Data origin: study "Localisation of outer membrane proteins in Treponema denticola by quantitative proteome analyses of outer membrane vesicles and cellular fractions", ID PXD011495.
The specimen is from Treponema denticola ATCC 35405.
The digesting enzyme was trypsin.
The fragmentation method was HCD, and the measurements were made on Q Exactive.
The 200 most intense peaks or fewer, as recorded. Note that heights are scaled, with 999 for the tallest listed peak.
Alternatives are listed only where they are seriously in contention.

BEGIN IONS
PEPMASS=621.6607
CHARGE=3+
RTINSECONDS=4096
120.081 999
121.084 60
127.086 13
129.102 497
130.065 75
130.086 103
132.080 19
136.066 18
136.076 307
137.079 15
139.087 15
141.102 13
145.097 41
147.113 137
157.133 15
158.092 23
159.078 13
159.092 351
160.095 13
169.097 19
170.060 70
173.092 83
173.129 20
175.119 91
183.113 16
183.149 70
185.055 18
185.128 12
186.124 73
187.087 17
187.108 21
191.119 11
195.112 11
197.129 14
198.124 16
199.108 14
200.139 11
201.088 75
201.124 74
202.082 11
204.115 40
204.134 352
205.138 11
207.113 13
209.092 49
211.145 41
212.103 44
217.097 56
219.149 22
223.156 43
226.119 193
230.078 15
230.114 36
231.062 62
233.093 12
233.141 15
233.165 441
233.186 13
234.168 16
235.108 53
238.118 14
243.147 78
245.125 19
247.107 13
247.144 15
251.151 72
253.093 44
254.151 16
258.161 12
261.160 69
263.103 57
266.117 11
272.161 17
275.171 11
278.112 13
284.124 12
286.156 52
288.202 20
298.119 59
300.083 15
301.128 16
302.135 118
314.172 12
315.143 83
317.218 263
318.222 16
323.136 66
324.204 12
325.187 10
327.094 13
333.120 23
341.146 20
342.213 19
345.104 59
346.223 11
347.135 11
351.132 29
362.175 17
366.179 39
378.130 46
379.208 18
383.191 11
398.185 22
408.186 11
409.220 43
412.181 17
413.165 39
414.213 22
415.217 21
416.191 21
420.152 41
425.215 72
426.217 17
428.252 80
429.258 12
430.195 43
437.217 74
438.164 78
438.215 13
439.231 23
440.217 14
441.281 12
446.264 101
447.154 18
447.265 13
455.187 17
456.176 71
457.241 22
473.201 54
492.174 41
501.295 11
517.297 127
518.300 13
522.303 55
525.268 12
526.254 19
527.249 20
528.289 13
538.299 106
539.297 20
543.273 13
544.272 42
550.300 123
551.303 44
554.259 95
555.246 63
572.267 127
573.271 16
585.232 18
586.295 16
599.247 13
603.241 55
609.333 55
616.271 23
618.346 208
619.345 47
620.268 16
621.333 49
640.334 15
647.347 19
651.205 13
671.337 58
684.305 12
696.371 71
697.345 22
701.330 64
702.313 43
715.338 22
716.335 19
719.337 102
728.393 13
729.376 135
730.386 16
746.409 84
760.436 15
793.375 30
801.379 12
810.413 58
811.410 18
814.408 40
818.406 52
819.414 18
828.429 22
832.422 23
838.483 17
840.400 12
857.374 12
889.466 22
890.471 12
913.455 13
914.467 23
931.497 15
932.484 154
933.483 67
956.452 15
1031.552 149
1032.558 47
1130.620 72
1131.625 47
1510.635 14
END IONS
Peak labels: 120.081 immonium F; 129.102 y1-H2O; 233.165 a2; 204.134 y2; 159.092 immonium W; 317.218 y3; 618.346 y6; 932.484 y8; 1031.552 y9; 147.113 y1; 729.376 y7-NH3; 517.297 y5; 302.135 TAE internal; 130.086 y1-NH3; 446.264 y4; 746.409 y7; 173.092 TA internal; 315.143 WQ internal; 428.252 y4-H2O; 243.147 b2-H2O; 201.088 AE internal; 186.124 y2-H2O; 1130.620 y10; 261.160 b2; 933.483 y8 isotope; 231.062 DD internal; 121.084 immonium F isotope; 345.104 DDN internal; 263.103 FD internal; 473.201 b4-H2O; 235.108 FD-CO internal; 286.156 VW internal; 619.345 y6 isotope; 1032.558 y9 isotope; 1131.625 y10 isotope; 378.130 FDD internal; 212.103 QT-H2O internal; 430.195 QTAE internal; 145.097 TA-CO internal; 492.174 FDDN internal; 814.408 b7-H2O; 230.114 QT internal; 832.422 b7; 914.467 b8-NH3; 414.213 VWQ internal; 457.241 b8-H2O 2+; 398.185 WQT-H2O internal; 715.338 b6-H2O; 415.217 TAEL internal; 187.108 y2-NH3; 416.191 WQT internal; 716.335 b6-H2O isotope; 342.213 NKV internal; 318.222 y3 isotope; 234.168 a2 isotope; 931.497 b8; 230.078 DN internal; 728.393 y7-H2O; 160.095 immonium W isotope; 518.300 y5 isotope; 447.265 y4 isotope; 258.161 VW-CO internal; 441.281 NKVV internal; 314.172 AEL internal; 429.258 y4-H2O isotope; 284.124 TAE-H2O internal; 205.138 y2 isotope; 202.082 DN-CO internal
Rank 1: IFDDNKVVWQTAELGK
How sure: 99%
Other contenders: -
Formula: C85H131N21O26 | Precursor mass error: +1.5 ppm | Share of listed intensity explained: 58% | Backbone bonds with an ion: 11 of 15 | Protein match: M18 family aminopeptidase (TDE_2589, Q73K28) | Position in protein: 399-414 | Protein's organism: Treponema denticola | Precursor neutral mass: 1861.960 Da